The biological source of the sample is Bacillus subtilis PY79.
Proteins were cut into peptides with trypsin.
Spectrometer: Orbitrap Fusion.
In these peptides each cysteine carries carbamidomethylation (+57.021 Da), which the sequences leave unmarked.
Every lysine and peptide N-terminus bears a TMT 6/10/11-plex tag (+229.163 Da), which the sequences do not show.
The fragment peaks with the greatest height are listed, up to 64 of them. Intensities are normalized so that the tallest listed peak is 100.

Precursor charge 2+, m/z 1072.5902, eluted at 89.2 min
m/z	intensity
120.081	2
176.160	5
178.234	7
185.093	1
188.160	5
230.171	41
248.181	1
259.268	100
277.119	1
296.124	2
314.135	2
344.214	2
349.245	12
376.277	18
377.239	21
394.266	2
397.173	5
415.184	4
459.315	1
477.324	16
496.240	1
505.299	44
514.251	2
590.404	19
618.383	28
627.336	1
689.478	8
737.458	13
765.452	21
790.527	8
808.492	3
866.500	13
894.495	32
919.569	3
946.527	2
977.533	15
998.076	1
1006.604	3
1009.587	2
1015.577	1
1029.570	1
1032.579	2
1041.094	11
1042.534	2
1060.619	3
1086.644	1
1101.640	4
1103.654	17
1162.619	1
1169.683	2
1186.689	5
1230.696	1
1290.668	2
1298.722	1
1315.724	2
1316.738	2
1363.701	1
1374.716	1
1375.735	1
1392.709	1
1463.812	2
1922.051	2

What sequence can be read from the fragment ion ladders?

With m/z 1072.5902 and charge 2+, the precursor has a neutral mass of 2143.166 Da.

We read the y series from the C-terminus, starting from water plus a proton (19.018):
y1 376.277: +357.259 = K(+229.16)
y2 477.324: +101.047 = T
y3 590.404: +113.080 = L/I
y4 689.478: +99.074 = V
y5 790.527: +101.049 = T
y6 919.569: +129.042 = E
y7 1006.604: +87.035 = S
y8 1103.654: +97.050 = P
The last y ion falls 1040.52 short of MH+, which corresponds to an unread stretch

From a start of one proton (1.007), the b ions read from the N-terminal end:
b1 377.239: +376.232 = F with the terminal +229.16
b2 505.299: +128.060 = Q
b3 618.383: +113.084 = L/I
b4 765.452: +147.069 = F
b5 894.495: +129.043 = E

Given the precursor mass, the b ion at 894.495 and the y ion at 1103.654 break bonds that are 147.03 apart: M(+15.99)

Peptide: FQLFEM[Oxidation]PSETVLTK | calculated mass: 2143.164 Da. The masses do not tell L from I, so that choice is not read from the ladders.

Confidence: 99%
Fragment ions:
  120.08 immonium F
  185.09 internal-PS
  230.17 intact tag
  277.12 internal-FE
  296.12 internal-PSE-H2O
  314.14 internal-PSE
  349.25 a1
  376.28 y1
  377.24 b1
  415.18 internal-PSET
  459.32 y2-H2O
  477.32 y2
  505.30 b2
  514.25 internal-PSETV
  590.40 y3
  618.38 b3
  627.34 internal-PSETVL
  689.48 y4
  737.46 a4
  765.45 b4
  790.53 y5
  866.50 a5
  894.50 b5
  919.57 y6
  977.53 b6-CH4SO
  1006.60 y7
  1103.65 y8
  1186.69 y9-CH4SO
  1290.67 b9-CH4SO